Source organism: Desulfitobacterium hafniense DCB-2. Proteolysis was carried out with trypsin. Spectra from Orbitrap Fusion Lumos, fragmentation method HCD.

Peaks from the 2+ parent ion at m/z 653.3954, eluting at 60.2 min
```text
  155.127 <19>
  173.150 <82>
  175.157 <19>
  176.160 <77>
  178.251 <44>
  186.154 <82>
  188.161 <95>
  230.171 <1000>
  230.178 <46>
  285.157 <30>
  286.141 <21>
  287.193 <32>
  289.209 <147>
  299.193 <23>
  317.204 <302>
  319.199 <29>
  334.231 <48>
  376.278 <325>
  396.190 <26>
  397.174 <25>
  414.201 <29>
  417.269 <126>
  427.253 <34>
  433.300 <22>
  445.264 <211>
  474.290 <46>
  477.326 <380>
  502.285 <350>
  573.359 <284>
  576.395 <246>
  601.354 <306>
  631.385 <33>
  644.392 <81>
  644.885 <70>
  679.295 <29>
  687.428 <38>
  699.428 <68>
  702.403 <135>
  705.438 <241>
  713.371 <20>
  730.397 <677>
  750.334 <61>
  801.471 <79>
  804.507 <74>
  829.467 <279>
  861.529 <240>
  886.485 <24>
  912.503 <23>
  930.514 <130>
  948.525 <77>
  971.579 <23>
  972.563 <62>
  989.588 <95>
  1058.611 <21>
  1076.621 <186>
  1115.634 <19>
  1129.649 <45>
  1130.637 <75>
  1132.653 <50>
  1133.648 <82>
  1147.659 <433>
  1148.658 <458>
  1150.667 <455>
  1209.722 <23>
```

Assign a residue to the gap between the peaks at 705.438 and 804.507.
Delta = 99.069; match: valine (V) (residue mass 99.068).

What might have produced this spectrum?
[+229.1629]-SQGVEVTK[+229.1629], probability 99%

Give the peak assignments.
y1 376.278; y2 477.326; y3 576.395; y4 705.438; y5 804.507; y6 861.529; y7 989.588; b1 317.204; b2 445.264; b3 502.285; b4 601.354; b5 730.397; b6 829.467; b7 930.514; y4-H2O 687.428; y7-H2O 971.579; y7-NH3 972.563; b2-H2O 427.253; b5-NH3 713.371; b7-H2O 912.503; a1 289.209; a2 417.269; a3 474.290; a4 573.359; a5 702.403; a6 801.471; precursor-H2O++ 644.392; precursor-NH3++ 644.885; int(QGV) 285.157; int(GVE) 286.141; int(QGVE) 414.201; tag ion 230.171

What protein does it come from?
cysteine desulfurase (Dhaf_1038, B8FZM4), residues 109 to 116.

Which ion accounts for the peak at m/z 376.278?
You are looking at y1 at m/z 376.278, which corresponds to the last residue (K), charge 1+.

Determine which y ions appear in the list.
y1, y2, y3, y4, y5, y6 and y7.

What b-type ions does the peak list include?
b1, b2, b3, b4, b5, b6 and b7.